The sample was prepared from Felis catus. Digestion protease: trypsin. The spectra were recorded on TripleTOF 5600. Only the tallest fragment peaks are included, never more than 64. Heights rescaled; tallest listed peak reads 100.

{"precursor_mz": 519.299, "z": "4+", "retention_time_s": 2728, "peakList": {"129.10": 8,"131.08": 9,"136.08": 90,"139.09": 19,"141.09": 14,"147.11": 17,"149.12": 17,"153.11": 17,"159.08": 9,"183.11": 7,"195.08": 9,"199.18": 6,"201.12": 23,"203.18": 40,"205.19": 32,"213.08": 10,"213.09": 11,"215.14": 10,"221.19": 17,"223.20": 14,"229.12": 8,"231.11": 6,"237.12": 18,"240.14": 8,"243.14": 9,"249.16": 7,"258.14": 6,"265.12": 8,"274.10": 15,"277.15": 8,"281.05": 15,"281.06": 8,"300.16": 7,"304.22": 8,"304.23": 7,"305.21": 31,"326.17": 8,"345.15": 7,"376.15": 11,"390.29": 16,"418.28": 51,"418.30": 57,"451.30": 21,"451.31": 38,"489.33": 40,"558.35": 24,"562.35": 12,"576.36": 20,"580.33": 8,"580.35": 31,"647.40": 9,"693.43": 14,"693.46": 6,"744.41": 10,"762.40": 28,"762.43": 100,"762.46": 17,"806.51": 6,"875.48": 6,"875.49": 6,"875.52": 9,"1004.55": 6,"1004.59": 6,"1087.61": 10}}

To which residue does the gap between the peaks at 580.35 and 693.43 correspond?
The interval measures 113.08 and matches leucine or isoleucine (L/I), residue mass 113.08.

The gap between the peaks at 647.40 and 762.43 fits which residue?
The match is aspartate (D): gap 115.03, residue mass 115.03.

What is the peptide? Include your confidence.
{"(itraq8)-LASADIETYLLEK(itraq8)": 0.99}

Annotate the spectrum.
451.31: y1 +K(itraq8); 580.35: y2 +E; 693.43: y3 +L; 806.51: y4 +L; 418.30: b1 +(itraq8)-L; 489.33: b2 +A; 576.36: b3 +S; 647.40: b4 +A; 762.43: b5 +D; 875.52: b6 +I; 1004.55: b7 +E; 562.35: y2-H2O; 558.35: b3-H2O; 744.41: b5-H2O; 1087.61: b8-H2O; 390.29: a1; 159.08: internal AS; 249.16: internal YL-CO; 277.15: internal YL; 136.08: immonium Y; 305.21: tag ion

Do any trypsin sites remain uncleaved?
Missed sites: 0.

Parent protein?
Myosin heavy chain 13 (LOC101083886, A0ABI8A941), residues 327 to 339; number of other genes with the same peptide: 4.

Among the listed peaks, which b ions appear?
b1, b2, b3, b4, b5, b6 and b7.

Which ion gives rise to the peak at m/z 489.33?
m/z 489.33 is assigned as b2, that is, the first 2 residues (LA), charge 1+.